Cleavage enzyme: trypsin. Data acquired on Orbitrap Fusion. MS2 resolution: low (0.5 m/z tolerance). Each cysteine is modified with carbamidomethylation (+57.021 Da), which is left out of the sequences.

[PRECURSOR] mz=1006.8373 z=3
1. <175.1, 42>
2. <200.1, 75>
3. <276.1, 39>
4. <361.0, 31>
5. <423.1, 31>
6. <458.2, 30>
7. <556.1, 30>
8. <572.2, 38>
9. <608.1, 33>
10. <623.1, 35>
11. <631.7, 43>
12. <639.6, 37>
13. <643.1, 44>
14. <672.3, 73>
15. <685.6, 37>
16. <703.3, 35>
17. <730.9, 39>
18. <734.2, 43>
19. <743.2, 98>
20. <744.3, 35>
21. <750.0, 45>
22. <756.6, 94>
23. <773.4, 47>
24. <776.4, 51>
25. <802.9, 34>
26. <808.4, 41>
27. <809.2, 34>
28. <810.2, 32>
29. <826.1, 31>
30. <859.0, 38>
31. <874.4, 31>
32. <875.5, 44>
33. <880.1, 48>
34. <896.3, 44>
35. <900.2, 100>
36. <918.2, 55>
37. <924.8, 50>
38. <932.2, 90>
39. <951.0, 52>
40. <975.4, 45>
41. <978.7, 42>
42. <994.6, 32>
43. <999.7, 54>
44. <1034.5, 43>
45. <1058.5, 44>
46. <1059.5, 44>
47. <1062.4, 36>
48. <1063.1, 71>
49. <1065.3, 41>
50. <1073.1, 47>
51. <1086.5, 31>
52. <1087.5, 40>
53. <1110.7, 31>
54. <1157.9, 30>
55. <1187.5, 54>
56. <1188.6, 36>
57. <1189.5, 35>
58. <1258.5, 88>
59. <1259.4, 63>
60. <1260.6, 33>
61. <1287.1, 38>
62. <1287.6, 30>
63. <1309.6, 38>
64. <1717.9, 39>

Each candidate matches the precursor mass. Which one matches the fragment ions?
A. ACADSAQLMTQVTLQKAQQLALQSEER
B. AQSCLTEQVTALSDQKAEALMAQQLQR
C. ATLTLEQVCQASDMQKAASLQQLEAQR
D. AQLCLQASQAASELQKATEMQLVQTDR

Pick B, AQSCLTEQVTALSDQKAEALMAQQLQR.

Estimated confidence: firm, 99%
Peak assignments: y1+ (175.1) | b2+ (200.1) | y5+ (672.3) | y6+ (743.2) | y6+ 13C (744.3) | y15++ (859.0) | y7+ (874.4) | b8+ (918.2) | y17++ (951.0) | y9+ (1058.5) | b20++ (1073.1) | y10+ (1187.5) | y10+ 13C (1188.6) | y11+ (1258.5) | y11+ 13C (1259.4) | y23++ (1287.1)